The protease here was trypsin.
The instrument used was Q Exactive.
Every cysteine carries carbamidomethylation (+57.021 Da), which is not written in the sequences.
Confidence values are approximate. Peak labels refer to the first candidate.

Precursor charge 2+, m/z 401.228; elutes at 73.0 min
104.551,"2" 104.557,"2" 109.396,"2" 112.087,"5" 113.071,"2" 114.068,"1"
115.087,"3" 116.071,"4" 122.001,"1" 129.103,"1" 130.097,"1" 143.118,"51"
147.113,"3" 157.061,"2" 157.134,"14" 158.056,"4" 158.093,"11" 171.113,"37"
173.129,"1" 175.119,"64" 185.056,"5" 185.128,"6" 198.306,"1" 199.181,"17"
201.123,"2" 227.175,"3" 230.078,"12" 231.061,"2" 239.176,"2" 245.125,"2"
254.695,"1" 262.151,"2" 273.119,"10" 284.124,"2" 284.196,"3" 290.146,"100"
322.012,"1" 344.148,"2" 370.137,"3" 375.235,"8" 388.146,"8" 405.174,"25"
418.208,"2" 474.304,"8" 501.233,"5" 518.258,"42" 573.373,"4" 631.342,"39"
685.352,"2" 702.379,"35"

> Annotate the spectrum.
immonium R-NH3 (112.087), a2 (143.118), internal-AI-CO (157.134), y1-NH3 (158.093), b2 (171.113), y1 (175.119), internal-AI (185.128), internal-II-CO (199.181), internal-II (227.175), internal-DD (231.061), y2-NH3 (273.119), b3 (284.196), y2 (290.146), internal-IDD (344.148), y3-NH3 (388.146), y3 (405.174), y4-NH3 (501.233), y4 (518.258), y5 (631.342), y6-NH3 (685.352), y6 (702.379)

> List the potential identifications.
VAIIDDR
Posterior probability: 99%
Also possible: none close

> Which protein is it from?
Receptor family ligand-binding protein (L490_1822, A0ABR4RCL6), residues 200 to 206.

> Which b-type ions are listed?
b2 and b3.

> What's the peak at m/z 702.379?
m/z 702.379, ion y6, the last 6 residues (AIIDDR), charge 1+.